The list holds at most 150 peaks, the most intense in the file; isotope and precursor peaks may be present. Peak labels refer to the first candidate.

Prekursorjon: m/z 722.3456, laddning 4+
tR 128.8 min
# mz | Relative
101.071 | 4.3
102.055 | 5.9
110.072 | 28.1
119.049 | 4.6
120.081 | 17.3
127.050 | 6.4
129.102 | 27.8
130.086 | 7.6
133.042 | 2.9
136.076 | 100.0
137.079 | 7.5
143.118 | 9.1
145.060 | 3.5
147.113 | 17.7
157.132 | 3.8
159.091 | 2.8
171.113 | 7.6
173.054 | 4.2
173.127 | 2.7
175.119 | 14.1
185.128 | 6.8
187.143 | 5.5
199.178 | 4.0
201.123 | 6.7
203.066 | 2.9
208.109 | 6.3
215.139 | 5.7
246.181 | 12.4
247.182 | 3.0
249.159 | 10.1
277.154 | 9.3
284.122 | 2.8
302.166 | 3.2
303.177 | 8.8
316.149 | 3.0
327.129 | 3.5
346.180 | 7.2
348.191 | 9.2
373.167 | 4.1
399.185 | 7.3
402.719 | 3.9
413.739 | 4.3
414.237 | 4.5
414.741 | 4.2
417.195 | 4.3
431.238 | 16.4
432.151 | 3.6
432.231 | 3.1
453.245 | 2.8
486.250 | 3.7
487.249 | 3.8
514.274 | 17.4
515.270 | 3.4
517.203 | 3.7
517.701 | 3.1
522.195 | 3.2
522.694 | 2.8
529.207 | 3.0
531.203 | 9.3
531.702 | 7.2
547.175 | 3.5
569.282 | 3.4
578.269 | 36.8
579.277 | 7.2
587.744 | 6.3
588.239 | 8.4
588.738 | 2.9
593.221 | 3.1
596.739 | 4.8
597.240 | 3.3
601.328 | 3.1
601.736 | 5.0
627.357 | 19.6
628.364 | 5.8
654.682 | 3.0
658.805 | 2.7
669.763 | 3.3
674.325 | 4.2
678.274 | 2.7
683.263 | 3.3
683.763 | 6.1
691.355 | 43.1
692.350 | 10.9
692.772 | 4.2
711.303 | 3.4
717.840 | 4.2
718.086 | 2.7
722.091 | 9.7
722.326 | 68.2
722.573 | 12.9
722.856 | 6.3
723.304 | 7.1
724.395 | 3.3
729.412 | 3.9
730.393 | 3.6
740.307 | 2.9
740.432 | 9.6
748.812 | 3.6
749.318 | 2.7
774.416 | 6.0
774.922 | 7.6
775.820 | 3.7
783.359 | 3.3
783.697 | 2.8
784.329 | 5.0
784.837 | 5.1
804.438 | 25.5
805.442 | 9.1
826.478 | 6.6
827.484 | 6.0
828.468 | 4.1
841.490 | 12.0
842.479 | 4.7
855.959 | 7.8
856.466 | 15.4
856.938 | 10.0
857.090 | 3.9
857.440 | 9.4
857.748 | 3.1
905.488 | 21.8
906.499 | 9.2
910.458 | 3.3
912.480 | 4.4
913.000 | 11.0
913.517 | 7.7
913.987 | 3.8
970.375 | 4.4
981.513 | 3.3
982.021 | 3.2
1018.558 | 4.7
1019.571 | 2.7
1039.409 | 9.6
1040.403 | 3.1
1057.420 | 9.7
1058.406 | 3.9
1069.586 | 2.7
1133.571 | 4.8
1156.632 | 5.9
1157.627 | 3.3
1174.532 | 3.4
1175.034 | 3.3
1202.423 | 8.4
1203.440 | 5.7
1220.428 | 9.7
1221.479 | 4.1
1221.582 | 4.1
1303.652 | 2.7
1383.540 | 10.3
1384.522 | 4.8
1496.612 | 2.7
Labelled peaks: 175.119 y_1 +R, 303.177 y_2 +Q, 431.238 y_3 +Q, 578.269 y_4 +M[Oxidation], 691.355 y_5 +L, 346.180 y_5^2+, 804.438 y_6 +L, 402.719 y_6^2+, 905.488 y_7 +T, 453.245 y_7^2+, 1018.558 y_8 +L, 173.054 b_2 +GD, 970.375 b_10, 1057.420 b_11 +S, 529.207 b_11^2+, 1383.540 b_13 +YY, 1496.612 b_14 +L, 748.812 b_14^2+, 784.329 b_15^2+ +A, 514.274 y_4-CH4SO, 627.357 y_5-CH4SO, 674.325 y_5-NH3, 841.490 y_7-CH4SO, 1156.632 y_10-CH4SO, 1039.409 b_11-H2O, 601.736 b_12-H2O^2+, 683.263 b_13-H2O^2+, 683.763 b_13-NH3^2+, 740.307 b_14-NH3^2+, 775.820 b_15-NH3^2+, 145.060 a_2, 717.840 prec-H2O^4+, 718.086 prec-NH3^4+, 143.118 internal GL-CO, 157.132 internal LA-CO, 171.113 internal GL, 173.127 internal LS-CO, 185.128 internal LA, 187.143 internal LT-CO, 201.123 internal LS, 203.066 internal DS, 215.139 internal LT, 249.159 internal YL-CO, 277.154 internal YL, 316.149 internal SDL, 348.191 internal YLA, 373.167 internal DSGL, 417.195 internal SDLT, 101.071 Imm-Q, 110.072 Imm-H, 136.076 Imm-Y, 137.079 Imm-Y 13C, 579.277 y_4 13C, 628.364 y_5-CH4SO 13C, 749.318 b_14^2+ 13C, 784.837 b_15^2+ 13C, 805.442 y_6 13C, 906.499 y_7 13C, 1157.627 y_10-CH4SO 13C
Ranked matches:
- GDSGLSHSDNSYYLAVSDLTLLM[Oxidation]QQR (confidence 0.99)
Modified residues: oxidation on M23 | Elemental formula: C122H192N34O45S | Calculated mass: 2885.3502 Da | Precursor mass error: +1.1 ppm | Intensity explained: 51% | Bonds covered: 14 of 25 | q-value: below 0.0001 | Protein: Cytochrome P450 4B1 (Cyp4b1, Q64462) | Order not shown by the fragments: G1-D2, S3-N10, V16-D18

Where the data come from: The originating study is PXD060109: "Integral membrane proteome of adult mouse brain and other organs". The sample was prepared from Mus musculus. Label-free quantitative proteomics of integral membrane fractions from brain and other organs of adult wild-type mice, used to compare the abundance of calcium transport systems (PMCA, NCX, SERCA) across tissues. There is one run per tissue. The sample: genotype: wild type; material: kidney; extract: integral membrane fraction (carbonate-extracted); time: adult. enzyme=trypsin.